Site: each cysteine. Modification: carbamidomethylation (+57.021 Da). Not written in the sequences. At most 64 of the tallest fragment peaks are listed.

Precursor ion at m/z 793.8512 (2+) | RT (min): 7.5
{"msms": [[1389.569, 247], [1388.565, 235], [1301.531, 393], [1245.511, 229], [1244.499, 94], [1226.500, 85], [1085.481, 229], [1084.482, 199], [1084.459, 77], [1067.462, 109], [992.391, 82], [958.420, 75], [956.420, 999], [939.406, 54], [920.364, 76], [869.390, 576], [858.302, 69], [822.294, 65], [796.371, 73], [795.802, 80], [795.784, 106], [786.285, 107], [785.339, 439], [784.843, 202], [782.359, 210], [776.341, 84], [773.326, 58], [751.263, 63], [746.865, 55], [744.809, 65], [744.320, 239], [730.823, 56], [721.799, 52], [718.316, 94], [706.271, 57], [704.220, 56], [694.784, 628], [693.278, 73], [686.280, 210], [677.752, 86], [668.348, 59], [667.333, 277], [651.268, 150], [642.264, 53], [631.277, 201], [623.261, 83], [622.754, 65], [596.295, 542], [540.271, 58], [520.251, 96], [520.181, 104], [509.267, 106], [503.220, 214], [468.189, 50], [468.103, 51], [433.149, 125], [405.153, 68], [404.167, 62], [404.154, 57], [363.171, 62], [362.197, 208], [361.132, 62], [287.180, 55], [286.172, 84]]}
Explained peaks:
362.197 y3 +QSK
509.267 y4 +F
596.295 y5 +S
667.333 y6 +A
782.359 y7 +D
869.390 y8 +S
956.420 y9 +S
1084.482 y10 +Q
1244.499 y11 +C
622.754 y11(2+)
1301.531 y12 +G
651.268 y12(2+)
1388.565 y13 +S
694.784 y13(2+)
744.320 y14(2+) +V
286.172 b3 +VVS
503.220 b5 +GC
631.277 b6 +Q
718.316 b7 +S
920.364 b9 +SD
939.406 y9-NH3
1067.462 y10-NH3
1226.500 y11-H2O
642.264 y12-H2O(2+)
686.280 y13-NH3(2+)
784.843 prec-H2O(2+)
785.339 prec-NH3(2+)
361.132 internal SSDA
404.154 internal VSGC
623.261 y11(2+) isotope
1085.481 y10 isotope
1389.569 y13 isotope
Best match: VVSGCQSSDASFQSK
ID confidence: 0.99
Chemical formula: C64H103N19O26S; Calculated mass: 1585.7042 Da; Precursor error: -10.3 ppm; Bond coverage: 12 of 14; Observed mass: 1585.688 Da; Residues whose order the peaks leave open: Q13-K15

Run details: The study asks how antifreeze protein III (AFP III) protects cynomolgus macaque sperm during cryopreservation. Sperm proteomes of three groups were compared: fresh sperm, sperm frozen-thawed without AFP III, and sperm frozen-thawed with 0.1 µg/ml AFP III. Proteolysis: trypsin. Instrument of acquisition: timsTOF Pro.